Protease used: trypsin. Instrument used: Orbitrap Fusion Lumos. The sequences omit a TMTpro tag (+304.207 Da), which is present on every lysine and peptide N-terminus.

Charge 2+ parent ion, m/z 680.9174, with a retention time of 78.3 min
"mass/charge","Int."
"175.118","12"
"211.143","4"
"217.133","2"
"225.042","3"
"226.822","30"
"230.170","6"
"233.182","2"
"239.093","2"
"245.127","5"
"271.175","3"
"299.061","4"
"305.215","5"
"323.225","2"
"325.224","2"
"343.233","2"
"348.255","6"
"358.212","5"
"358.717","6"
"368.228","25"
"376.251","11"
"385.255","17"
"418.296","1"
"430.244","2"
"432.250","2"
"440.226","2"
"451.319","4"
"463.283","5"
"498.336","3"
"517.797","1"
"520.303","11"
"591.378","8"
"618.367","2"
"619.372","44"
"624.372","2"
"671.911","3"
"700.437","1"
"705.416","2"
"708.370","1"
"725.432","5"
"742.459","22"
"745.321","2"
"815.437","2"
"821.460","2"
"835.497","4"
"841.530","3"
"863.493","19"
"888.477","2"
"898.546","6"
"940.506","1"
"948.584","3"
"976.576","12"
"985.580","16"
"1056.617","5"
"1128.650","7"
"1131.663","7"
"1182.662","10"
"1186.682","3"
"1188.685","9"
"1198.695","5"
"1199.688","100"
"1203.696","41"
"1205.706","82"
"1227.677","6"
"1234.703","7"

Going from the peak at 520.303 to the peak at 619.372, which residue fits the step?
The interval measures 99.069 and matches valine (V), residue mass 99.068.

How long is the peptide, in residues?
10 residues long.

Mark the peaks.
ion	m/z
y(1)	175.12
y(3)	385.26
y(4)	498.34
y(6)	742.46
y(7)	841.53
y(8)	898.55
y(9)	985.58
b(1)	376.25
b(2)	463.28
b(3)	520.30
b(4)	619.37
b(6)	863.49
b(7)	976.58
y(2)-NH3	271.18
y(3)-NH3	368.23
y(6)-NH3	725.43
a(1)	348.26
a(4)	591.38
a(6)	835.50
a(7)	948.58
parent-H2O++	671.91
internal PFI	358.21
tag ion	305.22

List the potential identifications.
ASGVPFIPLR - confident, 99%

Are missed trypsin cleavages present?
The peptide contains none.

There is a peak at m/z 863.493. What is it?
At m/z 863.493 the ion is b(6), which denotes the first 6 residues (ASGVPF), charge 1+.

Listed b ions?
b1, b2, b3, b4, b6 and b7.